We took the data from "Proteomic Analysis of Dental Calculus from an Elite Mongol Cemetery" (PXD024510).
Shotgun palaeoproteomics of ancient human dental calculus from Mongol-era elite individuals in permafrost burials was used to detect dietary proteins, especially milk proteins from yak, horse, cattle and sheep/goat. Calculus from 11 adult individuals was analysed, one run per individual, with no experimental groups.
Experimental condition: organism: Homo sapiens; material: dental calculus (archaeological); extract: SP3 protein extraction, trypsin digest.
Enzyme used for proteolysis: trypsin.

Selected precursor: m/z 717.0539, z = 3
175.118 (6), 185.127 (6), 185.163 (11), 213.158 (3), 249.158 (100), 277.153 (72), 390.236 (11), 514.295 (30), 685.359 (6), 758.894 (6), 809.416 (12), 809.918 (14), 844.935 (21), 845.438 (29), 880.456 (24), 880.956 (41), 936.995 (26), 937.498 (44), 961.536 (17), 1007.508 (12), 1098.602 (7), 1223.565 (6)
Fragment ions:
y5: 514.295
y9: 961.536
y10 +H: 1098.602
y13++ +GN(+0.98)V: 685.359
y14++ +F: 758.894
y15++ +T: 809.416
y16++ +A: 844.935
y17++ +A: 880.456
y18++ +L: 936.995
b2 +YL: 277.153
b3 +L: 390.236
b15-NH3++: 809.918
a2: 249.158
internal LA: 185.127
y16++ iso1: 845.438
y17++ iso1: 880.956
y18++ iso1: 937.498
Match: YLLAATFGN(+0.98)VHGVYKPGNVK
Certainty: probable
Close rivals: none close
Elemental formula: C101H153N25O27; Calculated monoisotopic mass: 2148.1368 Da; Matched intensity: 93%; Bond coverage: 9 of 19; Neutral mass: 2148.140 Da; Order not fixed by the main ion series: Y1-L2, G8-V10, G12-K15, P16-K20